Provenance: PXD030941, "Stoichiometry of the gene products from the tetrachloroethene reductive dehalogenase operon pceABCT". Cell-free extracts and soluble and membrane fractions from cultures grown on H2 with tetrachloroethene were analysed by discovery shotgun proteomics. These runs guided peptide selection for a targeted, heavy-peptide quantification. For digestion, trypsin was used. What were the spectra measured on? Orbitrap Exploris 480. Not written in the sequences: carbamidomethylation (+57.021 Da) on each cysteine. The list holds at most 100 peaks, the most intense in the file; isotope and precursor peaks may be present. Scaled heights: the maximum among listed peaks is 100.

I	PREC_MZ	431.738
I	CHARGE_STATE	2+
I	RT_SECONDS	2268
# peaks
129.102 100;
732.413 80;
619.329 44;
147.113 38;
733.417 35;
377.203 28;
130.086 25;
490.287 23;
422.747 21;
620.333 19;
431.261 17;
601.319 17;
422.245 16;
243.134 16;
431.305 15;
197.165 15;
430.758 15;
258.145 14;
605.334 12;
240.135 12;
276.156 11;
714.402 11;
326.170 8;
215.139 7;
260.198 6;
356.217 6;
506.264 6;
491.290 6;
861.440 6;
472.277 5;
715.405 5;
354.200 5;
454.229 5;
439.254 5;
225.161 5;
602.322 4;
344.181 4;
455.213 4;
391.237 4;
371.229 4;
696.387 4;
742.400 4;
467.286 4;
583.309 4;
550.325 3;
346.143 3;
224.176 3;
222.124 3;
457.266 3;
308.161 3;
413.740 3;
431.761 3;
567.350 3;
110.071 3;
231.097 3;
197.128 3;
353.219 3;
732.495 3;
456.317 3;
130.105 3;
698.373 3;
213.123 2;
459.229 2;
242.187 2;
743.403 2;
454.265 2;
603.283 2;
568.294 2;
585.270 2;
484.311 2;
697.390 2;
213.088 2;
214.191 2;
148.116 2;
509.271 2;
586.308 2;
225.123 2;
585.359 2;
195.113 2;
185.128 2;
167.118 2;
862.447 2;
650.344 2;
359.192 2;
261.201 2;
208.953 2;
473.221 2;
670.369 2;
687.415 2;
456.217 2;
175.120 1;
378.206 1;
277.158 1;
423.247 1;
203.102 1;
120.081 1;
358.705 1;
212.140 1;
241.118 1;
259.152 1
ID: EKVDMIK
Estimated probability: 98%
PTMs: none
Formula: C37H67N9O12S
Calculated monoisotopic mass: 861.4630 Da
Matched intensity: 30%
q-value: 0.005
Order not shown by the fragments: E1-K2
Fragment assignments: y1-H2O (129.102), y1-NH3 (130.086), y1-H2O 13C (130.105), y1 (147.113), y1 13C (148.116), b2-H2O (240.135), b2-NH3 (241.118), y2-H2O (242.187), b2 (258.145), y2 (260.198), y2 13C (261.201), y6-NH3 2+ (358.705), y3 (391.237), b4-H2O (454.229), b4-NH3 (455.213), b4-NH3 13C (456.217), y4 (506.264), b5-H2O (585.270), b5 (603.283), y5 (605.334)